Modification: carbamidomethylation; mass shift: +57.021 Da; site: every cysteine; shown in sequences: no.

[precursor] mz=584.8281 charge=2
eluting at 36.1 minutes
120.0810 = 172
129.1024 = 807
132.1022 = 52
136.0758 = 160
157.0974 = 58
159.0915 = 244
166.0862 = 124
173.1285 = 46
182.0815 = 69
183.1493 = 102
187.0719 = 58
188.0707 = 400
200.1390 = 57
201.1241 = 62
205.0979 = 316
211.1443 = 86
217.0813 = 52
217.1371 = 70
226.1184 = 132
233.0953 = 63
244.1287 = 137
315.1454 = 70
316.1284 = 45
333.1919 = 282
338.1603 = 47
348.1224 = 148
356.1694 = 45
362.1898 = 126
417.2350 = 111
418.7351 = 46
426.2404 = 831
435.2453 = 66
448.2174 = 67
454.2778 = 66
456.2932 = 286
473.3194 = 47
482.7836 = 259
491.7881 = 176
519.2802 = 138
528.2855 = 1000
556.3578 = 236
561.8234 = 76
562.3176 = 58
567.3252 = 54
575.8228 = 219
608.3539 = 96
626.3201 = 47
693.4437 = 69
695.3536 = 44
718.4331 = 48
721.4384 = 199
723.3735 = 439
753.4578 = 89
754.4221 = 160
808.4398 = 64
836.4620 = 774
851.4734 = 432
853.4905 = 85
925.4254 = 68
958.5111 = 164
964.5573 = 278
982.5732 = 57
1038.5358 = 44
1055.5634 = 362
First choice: IPSRGPLDKW
Match confidence: very strong
Chemical formula: C54H85N15O14
Mass error: +1.4 ppm
Intensity explained: 44%
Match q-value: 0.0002
Measured neutral mass: 1167.642 Da
Stretches of unproven order: S3-R4, G5-P6
Identified fragments: imm. W 159.0915, a(2) 183.1493, y(1) 205.0979, b(2) 211.1443, int(DK) 244.1287, y(2) 333.1919, b(8)^2 418.7351, y(3) 448.2174, b(4) 454.2778, b(9)^2 482.7836, y(9)-H2O^2 519.2802, y(9)^2 528.2855, parent-H2O^2 575.8228, b(6) 608.3539, a(7) 693.4437, b(7) 721.4384, b(8) 836.4620, y(8) 958.5111, b(9) 964.5573, y(9)-NH3 1038.5358, y(9) 1055.5634

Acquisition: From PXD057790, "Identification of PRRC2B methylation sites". Biological source: Homo sapiens. Experimental condition: strain: HEK 293T; extract: chymotrypsin digest. The proteins were cleaved with chymotrypsin. MS instrument: Q Exactive | fragmentation: HCD.